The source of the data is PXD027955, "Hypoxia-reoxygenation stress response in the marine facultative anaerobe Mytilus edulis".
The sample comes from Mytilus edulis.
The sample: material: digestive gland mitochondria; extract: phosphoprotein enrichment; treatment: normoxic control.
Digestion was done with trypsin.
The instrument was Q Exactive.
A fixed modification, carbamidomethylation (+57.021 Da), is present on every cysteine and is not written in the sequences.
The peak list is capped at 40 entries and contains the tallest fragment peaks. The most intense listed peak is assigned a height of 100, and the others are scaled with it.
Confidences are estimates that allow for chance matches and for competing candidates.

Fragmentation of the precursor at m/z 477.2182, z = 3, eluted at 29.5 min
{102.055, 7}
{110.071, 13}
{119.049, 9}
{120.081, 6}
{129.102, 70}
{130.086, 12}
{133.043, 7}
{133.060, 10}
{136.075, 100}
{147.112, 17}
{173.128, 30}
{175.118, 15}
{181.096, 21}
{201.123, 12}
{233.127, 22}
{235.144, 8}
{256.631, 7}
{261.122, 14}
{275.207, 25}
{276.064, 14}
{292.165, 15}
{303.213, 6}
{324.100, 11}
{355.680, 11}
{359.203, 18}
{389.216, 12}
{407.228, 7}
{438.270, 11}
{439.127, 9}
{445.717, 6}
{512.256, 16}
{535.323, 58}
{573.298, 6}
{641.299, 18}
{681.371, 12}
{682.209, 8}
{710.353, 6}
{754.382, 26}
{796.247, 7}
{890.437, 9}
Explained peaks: 147.112 y1, 275.207 y2, 438.270 y3, 535.323 y4, 324.100 b2, 439.127 b3, 682.209 b5, 796.247 b6, 129.102 y1-H2O, 130.086 y1-NH3, 389.216 internal PYK, 102.055 imm. E, 133.043 imm. C(cam), 136.075 imm. Y
Matches:
1. YCDENNVPYKK (confident)
PTMs: only the fixed ones | Molecular formula: C62H92N16O21S | Theoretical neutral mass: 1428.6344 Da | Precursor mass error: -1.1 ppm | Bonds covered: 8 of 10 | Protein's organism: Mytilus edulis | Observed mass: 1428.633 Da | Residues whose order the peaks leave open: Y1-C2, E4-N5